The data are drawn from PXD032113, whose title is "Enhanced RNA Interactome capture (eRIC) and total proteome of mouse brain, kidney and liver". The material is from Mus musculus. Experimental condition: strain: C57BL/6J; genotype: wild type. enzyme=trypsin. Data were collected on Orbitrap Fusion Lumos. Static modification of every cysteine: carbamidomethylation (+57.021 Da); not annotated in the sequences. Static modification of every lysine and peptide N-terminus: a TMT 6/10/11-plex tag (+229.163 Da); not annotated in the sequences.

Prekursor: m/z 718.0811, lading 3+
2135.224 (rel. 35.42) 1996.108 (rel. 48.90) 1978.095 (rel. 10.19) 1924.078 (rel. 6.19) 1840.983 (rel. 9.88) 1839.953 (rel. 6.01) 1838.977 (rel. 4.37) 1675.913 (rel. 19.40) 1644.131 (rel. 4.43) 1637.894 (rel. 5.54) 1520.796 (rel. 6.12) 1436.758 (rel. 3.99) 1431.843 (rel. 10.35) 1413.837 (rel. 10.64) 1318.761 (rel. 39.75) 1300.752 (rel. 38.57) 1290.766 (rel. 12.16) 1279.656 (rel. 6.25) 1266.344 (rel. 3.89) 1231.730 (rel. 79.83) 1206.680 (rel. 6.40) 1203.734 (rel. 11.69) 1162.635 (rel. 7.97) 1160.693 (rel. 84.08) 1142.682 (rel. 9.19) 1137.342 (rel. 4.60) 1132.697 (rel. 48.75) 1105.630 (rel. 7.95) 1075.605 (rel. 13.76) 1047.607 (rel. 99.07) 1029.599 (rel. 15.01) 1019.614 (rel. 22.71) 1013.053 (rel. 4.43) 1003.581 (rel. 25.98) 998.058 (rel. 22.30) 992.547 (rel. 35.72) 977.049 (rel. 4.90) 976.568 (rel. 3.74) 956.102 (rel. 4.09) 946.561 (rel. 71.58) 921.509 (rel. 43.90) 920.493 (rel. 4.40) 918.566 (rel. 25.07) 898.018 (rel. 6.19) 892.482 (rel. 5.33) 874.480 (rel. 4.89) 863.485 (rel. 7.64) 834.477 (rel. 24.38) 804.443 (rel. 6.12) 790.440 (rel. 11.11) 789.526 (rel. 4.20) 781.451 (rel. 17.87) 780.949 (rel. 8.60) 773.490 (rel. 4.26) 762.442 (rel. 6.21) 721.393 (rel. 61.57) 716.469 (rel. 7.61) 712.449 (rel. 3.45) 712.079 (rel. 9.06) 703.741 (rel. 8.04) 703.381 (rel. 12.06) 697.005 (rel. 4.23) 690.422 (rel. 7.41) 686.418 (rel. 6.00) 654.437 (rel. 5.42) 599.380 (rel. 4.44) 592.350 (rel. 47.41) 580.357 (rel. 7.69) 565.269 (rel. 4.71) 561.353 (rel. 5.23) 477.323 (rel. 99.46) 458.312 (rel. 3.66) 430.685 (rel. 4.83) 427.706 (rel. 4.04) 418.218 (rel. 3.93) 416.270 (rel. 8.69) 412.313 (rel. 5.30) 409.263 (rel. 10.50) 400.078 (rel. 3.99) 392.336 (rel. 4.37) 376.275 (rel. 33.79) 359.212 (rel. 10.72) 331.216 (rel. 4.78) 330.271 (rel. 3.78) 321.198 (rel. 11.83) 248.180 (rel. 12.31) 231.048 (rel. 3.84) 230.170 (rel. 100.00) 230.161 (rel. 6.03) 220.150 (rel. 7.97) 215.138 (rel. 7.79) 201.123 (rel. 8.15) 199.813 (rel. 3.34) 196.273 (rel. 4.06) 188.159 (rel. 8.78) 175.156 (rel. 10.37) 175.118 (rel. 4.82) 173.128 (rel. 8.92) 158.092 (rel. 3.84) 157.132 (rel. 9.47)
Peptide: EKTETLASLEDTK
Certainty: 99%
PTMs: only the fixed ones | Molecular formula: C85[13C]12H165N18[15N]3O32 | Monoisotopic mass: 2151.2243 Da | Precursor error: -1.3 ppm | Cleavages seen: 12 of 12 | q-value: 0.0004 | From protein: CAP-Gly domain-containing linker protein 1 (Clip1, Q922J3) | Order not fixed by the main ion series: none
Matched peaks: 230.170 whole tag, 477.323 y2+, 1047.607 b5+, 1160.693 b6+, 1231.730 b7+, 946.561 b4+, 721.393 y4+, 1132.697 a6+, 592.350 y3+, 921.509 y6+, 1318.761 b8+, 1300.752 b8-H2O+, 992.547 y7+, 376.275 y1+, 918.566 a4+, 834.477 y5+, 1019.614 a5+, 1675.913 b11+, 1029.599 b5-H2O+, 1290.766 a8+, 703.381 y4-H2O+, 1203.734 a7+, 359.212 b1+, 1413.837 b9-H2O+, 409.263 b3++, 1431.843 b9+, 1142.682 b6-H2O+, 712.079 p-H2O+++, 173.128 int SL-CO, 780.949 b10++, 201.123 int SL, 1105.630 y8+, 215.138 int TL, 716.469 b2+, 1206.680 y9+, 230.161 y2-H2O++, 331.216 a1+, 789.526 a3+, 1436.758 y11+